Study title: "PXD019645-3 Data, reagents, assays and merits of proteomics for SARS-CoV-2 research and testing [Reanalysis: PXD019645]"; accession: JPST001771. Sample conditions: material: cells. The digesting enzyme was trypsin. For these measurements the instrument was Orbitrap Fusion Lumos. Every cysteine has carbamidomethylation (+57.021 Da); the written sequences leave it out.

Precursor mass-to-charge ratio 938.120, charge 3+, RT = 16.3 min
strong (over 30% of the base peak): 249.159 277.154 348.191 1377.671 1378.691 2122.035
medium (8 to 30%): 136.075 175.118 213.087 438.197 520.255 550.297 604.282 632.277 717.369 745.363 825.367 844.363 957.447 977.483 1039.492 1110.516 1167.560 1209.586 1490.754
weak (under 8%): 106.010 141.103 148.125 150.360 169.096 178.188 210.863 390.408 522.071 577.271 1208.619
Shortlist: {"LYAMPDPAGPDGHLPAVATLCDLFDR": "very high, 99%"}
PTMs: only the fixed ones | Calculated mass: 2811.3360 Da | Intensity explained: 76% | Cleavages seen: 13 of 25 | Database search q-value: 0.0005
Fragment assignments: imm(Y) at 136.075, int PA-CO at 141.103, int PA at 169.096, y1 at 175.118, int PD at 213.087, a2 at 249.159, b2 at 277.154, b3 at 348.191, int PDPAG at 438.197, y8 2+ at 520.255, y4 at 550.297, y6 at 825.367, y18 2+ at 977.483, y8 at 1039.492, y9 at 1110.516, y22 2+ at 1167.560, y10 at 1209.586, y12 at 1377.671, y13 at 1490.754, y20 at 2122.035